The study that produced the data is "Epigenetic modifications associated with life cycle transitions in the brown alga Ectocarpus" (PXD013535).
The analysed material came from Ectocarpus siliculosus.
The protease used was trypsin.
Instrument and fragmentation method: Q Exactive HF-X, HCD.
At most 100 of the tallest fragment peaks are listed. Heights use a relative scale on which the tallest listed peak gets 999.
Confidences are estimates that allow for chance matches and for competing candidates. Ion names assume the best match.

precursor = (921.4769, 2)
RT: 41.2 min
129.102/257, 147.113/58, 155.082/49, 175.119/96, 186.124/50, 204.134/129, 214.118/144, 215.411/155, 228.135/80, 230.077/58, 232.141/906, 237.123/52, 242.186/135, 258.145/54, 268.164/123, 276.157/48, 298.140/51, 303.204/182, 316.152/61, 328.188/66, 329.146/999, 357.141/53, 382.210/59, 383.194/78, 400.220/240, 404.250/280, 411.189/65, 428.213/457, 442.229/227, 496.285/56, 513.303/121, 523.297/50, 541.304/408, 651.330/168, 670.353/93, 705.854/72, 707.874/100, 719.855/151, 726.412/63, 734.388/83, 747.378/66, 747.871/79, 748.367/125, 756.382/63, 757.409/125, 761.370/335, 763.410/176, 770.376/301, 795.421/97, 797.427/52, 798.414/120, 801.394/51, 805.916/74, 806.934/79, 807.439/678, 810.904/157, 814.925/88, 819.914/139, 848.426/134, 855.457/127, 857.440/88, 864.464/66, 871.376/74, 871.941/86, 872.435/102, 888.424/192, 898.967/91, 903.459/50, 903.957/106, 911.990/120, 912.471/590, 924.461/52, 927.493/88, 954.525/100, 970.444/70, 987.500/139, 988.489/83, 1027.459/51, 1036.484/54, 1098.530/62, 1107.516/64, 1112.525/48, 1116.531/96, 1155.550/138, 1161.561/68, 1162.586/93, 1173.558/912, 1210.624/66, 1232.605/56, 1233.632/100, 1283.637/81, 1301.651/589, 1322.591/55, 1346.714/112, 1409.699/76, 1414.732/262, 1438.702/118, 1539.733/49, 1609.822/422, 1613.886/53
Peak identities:
y1	147.113
y2	204.134
y3	303.204
y4	404.250
y6	670.353
y7	801.394
y8	888.424
y9	987.500
y10	1116.531
y11	1173.558
y13	1414.732
y13^2+	707.874
y14^2+	757.409
y15^2+	814.925
y16^2+	871.941
b2	214.118
b3	329.146
b4	428.213
b5	541.304
b7	726.412
b8	855.457
b9	954.525
b12	1301.651
b12^2+	651.330
b13	1438.702
b13^2+	719.855
b14	1539.733
b14^2+	770.376
b15^2+	819.914
b16^2+	848.426
y1-H2O	129.102
y10-H2O	1098.530
y15-H2O^2+	805.916
b4-NH3	411.189
b5-H2O	523.297
b12-H2O	1283.637
b14-H2O^2+	761.370
b15-H2O^2+	810.904
a2	186.124
a4	400.220
a5	513.303
precursor-H2O^2+	912.471
internal ND	230.077
internal LK	242.186
internal TVG	258.145
internal EVS-H2O	298.140
internal EVS	316.152
internal DVL	328.188
internal NDVL	442.229
y16^2+ M+1	872.435
Hits:
* VNDVLKGEVSMEHTVGK, probability 99%
Molecular formula: C78H132N22O27S
Theoretical neutral mass: 1840.9353 Da
Share of listed intensity explained: 62%
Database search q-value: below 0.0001
From protein: Voltage dependent anion channel (VDAC, D8LG27)
Species: Ectocarpus siliculosus